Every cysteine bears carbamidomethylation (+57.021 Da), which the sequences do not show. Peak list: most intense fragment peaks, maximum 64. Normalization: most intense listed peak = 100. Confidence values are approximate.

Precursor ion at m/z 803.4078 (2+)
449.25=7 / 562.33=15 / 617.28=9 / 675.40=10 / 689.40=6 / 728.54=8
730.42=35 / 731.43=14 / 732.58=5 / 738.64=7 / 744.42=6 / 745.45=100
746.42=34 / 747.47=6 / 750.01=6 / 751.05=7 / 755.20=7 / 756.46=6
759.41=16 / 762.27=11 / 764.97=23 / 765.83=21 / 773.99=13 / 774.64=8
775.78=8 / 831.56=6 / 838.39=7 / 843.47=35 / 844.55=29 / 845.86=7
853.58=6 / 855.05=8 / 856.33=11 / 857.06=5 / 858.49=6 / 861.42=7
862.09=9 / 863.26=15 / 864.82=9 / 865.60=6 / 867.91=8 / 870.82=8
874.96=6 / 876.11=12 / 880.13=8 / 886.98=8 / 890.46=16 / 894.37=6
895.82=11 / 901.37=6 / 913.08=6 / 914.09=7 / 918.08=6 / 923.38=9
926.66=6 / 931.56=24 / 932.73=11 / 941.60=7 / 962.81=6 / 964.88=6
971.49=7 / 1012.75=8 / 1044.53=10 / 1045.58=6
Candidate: DFWILSVPSRGGSNA (90%)
Chemical formula: C72H108N20O22
Precursor error: +3.9 ppm
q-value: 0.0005
Protein match: V-type proton ATPase subunit C (vma5, Q9HDW6)
Position in protein: 5-19
Protein's organism: Schizosaccharomyces pombe
Residues whose order the peaks leave open: D1-W3, S6-V7, P8-A15
Ions assigned: 449.25: b3, 562.33: b4, 675.40: b5, 744.42: b6-H2O, 745.45: y8, 746.42: y8 13C, 843.47: b7-H2O, 861.42: b7, 931.56: y10, 932.73: y10 13C, 1044.53: y11

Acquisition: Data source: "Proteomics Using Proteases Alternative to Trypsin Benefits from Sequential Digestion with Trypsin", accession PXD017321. Species sampled: Schizosaccharomyces pombe OY26. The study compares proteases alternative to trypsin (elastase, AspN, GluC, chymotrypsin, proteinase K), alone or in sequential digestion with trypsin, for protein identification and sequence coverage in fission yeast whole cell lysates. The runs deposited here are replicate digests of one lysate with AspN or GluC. Experimental condition: strain: oy26; material: whole cell lysate; extract: in-gel digest with AspN. The digest was prepared with Asp-N. The measurements used LTQ Orbitrap Elite as the mass spectrometer and CID for fragmentation. Fragment masses are of low resolution, good to about 0.5 m/z.